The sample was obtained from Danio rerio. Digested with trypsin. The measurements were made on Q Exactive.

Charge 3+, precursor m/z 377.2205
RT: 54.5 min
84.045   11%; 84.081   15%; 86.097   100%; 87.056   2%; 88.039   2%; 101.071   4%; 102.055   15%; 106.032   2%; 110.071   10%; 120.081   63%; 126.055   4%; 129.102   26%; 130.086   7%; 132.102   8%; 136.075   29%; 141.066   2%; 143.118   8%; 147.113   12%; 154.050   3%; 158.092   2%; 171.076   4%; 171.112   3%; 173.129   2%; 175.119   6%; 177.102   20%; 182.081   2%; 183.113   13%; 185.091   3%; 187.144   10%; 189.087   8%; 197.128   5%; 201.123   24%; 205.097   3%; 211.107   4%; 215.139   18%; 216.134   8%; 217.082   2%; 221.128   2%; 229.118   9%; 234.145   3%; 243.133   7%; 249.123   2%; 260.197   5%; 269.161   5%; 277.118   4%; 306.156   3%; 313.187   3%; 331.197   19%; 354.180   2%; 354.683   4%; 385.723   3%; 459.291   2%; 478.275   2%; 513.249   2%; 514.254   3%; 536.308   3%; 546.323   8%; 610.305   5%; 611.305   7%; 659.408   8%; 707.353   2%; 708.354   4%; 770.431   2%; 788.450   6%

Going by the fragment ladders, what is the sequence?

A precursor at m/z 377.2205 with charge 3+ means a neutral mass of 1128.640 Da.

y series, C-terminal end first, starting from the mass of water plus a proton (19.018):
y1 147.113: +128.095 = K
y2 234.145: +87.032 = S
y3 331.197: +97.052 = P
y4 459.291: +128.094 = K
y5 546.323: +87.032 = S
y6 659.408: +113.085 = L/I
y7 788.450: +129.042 = E
From the last y ion up to MH+: 341.20 = a gap, not read here

Combined: <gap 341.20>ELSKPSK. These steps give only the mass of each gap. Leu and Ile weigh the same, so both are written L.

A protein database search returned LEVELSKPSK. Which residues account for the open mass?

341.20 = LEV (calculated 341.195)
Its calculated mass is 1128.639 Da, and the precursor gives 1128.640.

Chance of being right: 99%
Peak annotations: 84.045 [imm E-H2O]; 84.081 [imm K-NH3]; 86.097 [imm L/I]; 102.055 [imm E]; 129.102 [y1-H2O]; 130.086 [y1-NH3]; 147.113 [y1]; 215.139 [a2]; 216.134 [y2-H2O]; 234.145 [y2]; 243.133 [b2]; 313.187 [y3-H2O]; 331.197 [y3]; 385.723 [y7-H2O^2+]; 459.291 [y4]; 546.323 [y5]; 659.408 [y6]; 788.450 [y7]